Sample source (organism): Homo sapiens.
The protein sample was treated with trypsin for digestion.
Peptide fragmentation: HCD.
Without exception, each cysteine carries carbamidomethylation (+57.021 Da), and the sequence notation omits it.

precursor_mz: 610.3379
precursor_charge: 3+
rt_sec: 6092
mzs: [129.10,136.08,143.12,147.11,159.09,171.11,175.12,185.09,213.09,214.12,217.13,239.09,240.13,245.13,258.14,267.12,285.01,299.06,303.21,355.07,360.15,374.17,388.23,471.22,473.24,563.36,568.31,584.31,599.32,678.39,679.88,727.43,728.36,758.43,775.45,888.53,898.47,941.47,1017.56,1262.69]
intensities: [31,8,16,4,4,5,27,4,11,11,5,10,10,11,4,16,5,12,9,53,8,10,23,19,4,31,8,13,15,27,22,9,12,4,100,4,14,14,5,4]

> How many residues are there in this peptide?
The peptide has 15 residues.

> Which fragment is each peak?
| m/z | ion |
|---|---|
| 175.12 | y1 +R |
| 303.21 | y2 +K |
| 563.36 | y4 +FI |
| 678.39 | y5 +D |
| 775.45 | y6 +P |
| 388.23 | y6++ |
| 888.53 | y7 +L |
| 1017.56 | y8 +E |
| 679.88 | y11++ +PPF |
| 214.12 | b2 +[+43.0058]-GI |
| 568.31 | b5 +EKP |
| 941.47 | b8 +PFE |
| 185.09 | int(PD-CO) |
| 213.09 | int(PD) |
| 217.13 | int(PF-CO) |
| 240.13 | int(EK-H2O) |
| 245.13 | int(PF) |
| 258.14 | int(EK) |
| 360.15 | int(PDF) |
| 374.17 | int(PFE) |
| 471.22 | int(PPFE) |
| 473.24 | int(LPDF) |
| 584.31 | int(PPFEL) |

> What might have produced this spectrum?
[+43.0058]-GIEKPPFELPDFIKR, 99%

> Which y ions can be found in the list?
y1, y2, y4, y5, y6, y7, y8 and y11.

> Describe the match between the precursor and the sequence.
Theory gives m/z 610.3367; the error is then +1.9 ppm.

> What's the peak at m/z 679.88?
For m/z 679.88, the assignment is y11++: the last 11 residues (PPFELPDFIKR), charge 2+.

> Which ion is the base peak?
At m/z 775.45 the ion is y6, which denotes the last 6 residues (PDFIKR), charge 1+.